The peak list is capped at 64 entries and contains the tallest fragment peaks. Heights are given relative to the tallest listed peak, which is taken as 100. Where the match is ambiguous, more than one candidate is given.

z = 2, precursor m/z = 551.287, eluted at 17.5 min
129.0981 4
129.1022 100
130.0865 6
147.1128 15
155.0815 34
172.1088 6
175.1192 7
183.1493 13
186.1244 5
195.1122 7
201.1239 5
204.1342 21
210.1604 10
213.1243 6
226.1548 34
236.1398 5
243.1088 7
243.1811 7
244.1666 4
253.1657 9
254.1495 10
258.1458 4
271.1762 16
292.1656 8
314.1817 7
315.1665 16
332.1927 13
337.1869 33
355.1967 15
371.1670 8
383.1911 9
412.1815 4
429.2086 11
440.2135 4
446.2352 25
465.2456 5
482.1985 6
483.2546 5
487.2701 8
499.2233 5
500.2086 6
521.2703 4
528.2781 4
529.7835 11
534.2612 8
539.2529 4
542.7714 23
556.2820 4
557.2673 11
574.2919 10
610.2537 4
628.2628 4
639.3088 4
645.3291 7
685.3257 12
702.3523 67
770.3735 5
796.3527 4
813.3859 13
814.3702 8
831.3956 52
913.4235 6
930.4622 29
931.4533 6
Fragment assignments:
mz,ion
147.1128,y(1)+
204.1342,y(2)+
332.1927,y(3)+
446.2352,y(4)+
574.2919,y(5)+
645.3291,y(6)+
702.3523,y(7)+
831.3956,y(8)+
930.4622,y(9)+
172.1088,b(1)+
271.1762,b(2)+
528.2781,b(5)+
770.3735,b(7)+
129.1022,y(1)-H2O+
130.0865,y(1)-NH3+
186.1244,y(2)-H2O+
314.1817,y(3)-H2O+
315.1665,y(3)-NH3+
429.2086,y(4)-NH3+
557.2673,y(5)-NH3+
685.3257,y(7)-NH3+
813.3859,y(8)-H2O+
814.3702,y(8)-NH3+
253.1657,b(2)-H2O+
254.1495,b(2)-NH3+
383.1911,b(3)-NH3+
440.2135,b(4)-NH3+
639.3088,b(6)-NH3+
243.1811,a(2)+
542.7714,p-NH3++
243.1088,internal QN
371.1670,internal QNQ
Proposed sequence: [Carbamyl]-KVEGAQNQGK
Match confidence: 99%
Calculated mass: 1100.5574 Da
Protein: Ribosome-binding protein 1 (RRBP1, Q9P2E9)
Organism: Homo sapiens
Neutral mass: 1100.559 Da
Order not fixed by the main ion series: none

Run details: Species: Homo sapiens. Experimental condition: clinical group: histologically normal; time: fetal; material: liver; extract: basic reversed-phase peptide fractionation; method: basic reversed-phase fractionation, LTQ Orbitrap Elite; fraction: 20. Protein digestion was performed with trypsin. The fragmentation method was HCD.